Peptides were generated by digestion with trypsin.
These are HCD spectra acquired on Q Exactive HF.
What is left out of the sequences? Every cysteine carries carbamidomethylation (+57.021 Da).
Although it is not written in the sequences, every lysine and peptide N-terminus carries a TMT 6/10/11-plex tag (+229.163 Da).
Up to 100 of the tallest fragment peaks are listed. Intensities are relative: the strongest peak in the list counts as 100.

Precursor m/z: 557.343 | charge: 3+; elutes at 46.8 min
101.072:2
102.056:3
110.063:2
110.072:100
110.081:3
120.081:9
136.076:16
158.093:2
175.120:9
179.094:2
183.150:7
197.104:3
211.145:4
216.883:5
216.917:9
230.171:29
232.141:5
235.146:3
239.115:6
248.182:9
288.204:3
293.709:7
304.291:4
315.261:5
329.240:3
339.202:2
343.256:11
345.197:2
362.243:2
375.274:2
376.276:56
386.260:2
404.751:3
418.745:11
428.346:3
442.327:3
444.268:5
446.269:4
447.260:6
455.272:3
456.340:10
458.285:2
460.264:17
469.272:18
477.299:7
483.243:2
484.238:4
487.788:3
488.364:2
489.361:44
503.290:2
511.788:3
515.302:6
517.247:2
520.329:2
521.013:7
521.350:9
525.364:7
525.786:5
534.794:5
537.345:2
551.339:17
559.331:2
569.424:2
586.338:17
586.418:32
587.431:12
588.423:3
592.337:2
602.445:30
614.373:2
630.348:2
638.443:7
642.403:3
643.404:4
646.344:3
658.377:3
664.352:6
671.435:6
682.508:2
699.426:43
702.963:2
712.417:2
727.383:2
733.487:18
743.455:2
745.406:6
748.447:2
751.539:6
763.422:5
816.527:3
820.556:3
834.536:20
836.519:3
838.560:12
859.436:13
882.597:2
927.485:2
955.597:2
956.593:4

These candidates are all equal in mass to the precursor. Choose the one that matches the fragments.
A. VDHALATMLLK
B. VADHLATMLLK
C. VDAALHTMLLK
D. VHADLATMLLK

Result: C, VDAALHTMLLK. b and y ions matched in the spectrum: 10 for A, 10 for B, 13 for C and 10 for D.

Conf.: 0.99
Annotation:
110.072: imm H
230.171: cleaved tag
239.115: internal HT
329.240: b1
376.276: y1
418.745: b6^2+
444.268: b2
460.264: b7-18^2+
469.272: b7^2+
477.299: y6-18^2+
483.243: internal LHTM
489.361: y2
515.302: b3
525.786: b8-18^2+
534.794: b8^2+
551.339: prec-18^3+
586.338: b4
602.445: y3
671.435: a5
699.426: b5
733.487: y4
816.527: y5-18
834.536: y5